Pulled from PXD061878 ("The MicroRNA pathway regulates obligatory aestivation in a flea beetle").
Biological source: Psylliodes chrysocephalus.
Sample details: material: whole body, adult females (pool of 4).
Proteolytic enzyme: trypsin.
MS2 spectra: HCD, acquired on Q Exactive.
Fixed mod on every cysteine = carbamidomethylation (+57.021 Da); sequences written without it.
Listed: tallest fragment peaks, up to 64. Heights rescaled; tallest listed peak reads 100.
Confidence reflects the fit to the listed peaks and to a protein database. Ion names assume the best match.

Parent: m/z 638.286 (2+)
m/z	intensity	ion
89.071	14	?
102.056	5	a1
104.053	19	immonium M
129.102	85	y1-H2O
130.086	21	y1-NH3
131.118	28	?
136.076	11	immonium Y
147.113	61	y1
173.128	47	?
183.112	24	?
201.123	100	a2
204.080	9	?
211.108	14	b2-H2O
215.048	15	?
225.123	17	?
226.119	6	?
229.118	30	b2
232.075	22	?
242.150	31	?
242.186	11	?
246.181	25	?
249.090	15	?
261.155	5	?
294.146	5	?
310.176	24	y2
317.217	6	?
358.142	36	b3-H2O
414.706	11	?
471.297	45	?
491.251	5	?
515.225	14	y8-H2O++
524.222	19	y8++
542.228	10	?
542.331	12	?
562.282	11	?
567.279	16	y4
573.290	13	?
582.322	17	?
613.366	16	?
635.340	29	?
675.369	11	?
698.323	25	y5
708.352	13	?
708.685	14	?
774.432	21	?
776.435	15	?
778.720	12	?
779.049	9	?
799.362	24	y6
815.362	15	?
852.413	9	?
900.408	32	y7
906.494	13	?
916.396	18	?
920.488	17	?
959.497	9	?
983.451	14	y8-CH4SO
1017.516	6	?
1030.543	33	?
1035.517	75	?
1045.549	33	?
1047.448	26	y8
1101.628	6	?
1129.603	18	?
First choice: EVM[+15.9949]TTMEQYK
Probability correct: 0.98
Theoretical neutral mass: 1274.5523 Da
Intensity explained: 42%
Backbone bonds with an ion: 7 of 9
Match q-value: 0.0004
Protein: Uncharacterized protein (PSYICH_LOCUS2983, A0A9P0CMK9)
Protein's organism: Psylliodes chrysocephalus
Precursor neutral mass: 1274.557 Da
Residues whose order the peaks leave open: E1-V2, E7-Q8